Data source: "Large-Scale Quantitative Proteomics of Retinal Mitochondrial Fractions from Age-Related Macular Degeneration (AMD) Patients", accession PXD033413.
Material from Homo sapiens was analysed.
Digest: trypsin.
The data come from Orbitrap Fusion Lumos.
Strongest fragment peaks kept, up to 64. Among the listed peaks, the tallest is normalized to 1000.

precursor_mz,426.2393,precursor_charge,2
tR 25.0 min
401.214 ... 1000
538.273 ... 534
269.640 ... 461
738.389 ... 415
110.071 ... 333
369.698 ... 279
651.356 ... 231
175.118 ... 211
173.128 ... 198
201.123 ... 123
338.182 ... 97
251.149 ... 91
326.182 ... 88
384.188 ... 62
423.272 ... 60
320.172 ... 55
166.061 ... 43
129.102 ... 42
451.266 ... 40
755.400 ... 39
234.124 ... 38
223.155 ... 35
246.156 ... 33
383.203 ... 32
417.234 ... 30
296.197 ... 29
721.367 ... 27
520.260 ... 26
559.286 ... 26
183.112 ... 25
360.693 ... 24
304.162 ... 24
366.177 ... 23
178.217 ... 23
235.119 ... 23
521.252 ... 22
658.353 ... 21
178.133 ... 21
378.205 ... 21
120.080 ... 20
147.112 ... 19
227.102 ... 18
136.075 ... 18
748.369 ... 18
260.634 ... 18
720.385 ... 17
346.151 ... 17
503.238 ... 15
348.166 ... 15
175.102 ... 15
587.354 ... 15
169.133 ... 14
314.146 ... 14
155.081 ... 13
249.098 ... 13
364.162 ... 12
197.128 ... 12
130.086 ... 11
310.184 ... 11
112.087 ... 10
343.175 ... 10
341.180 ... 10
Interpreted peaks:
401.214	y3
538.273	y4
269.640	y4²⁺
738.389	y6
110.071	imm(H)
369.698	y6²⁺
651.356	y5
175.118	y1
173.128	a2
201.123	b2
338.182	SIH internal
251.149	IH internal
326.182	y5²⁺
384.188	y3-NH3
423.272	a4
320.172	SIH-H2O internal
451.266	b4
223.155	IH-CO internal
383.203	y3-H2O
417.234	precursor-H2O²⁺
296.197	b3-H2O
721.367	y6-NH3
520.260	y4-H2O
183.112	b2-H2O
360.693	y6-H2O²⁺
304.162	y2
235.119	HP internal
521.252	y4-NH3
227.102	PE internal
260.634	y4-H2O²⁺
720.385	y6-H2O
346.151	HPE-H2O internal
364.162	HPE internal
112.087	imm(R-NH3)
Leading candidate: ISIHPER [confident]
Elemental formula: C37H62N12O11
Calculated mass: 850.4661 Da
Error: -2.4 ppm
Backbone bonds with an ion: 6 of 6
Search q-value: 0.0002
Organism: Homo sapiens
Cleavage: one end was not made by the enzyme
Residues whose order the peaks leave open: none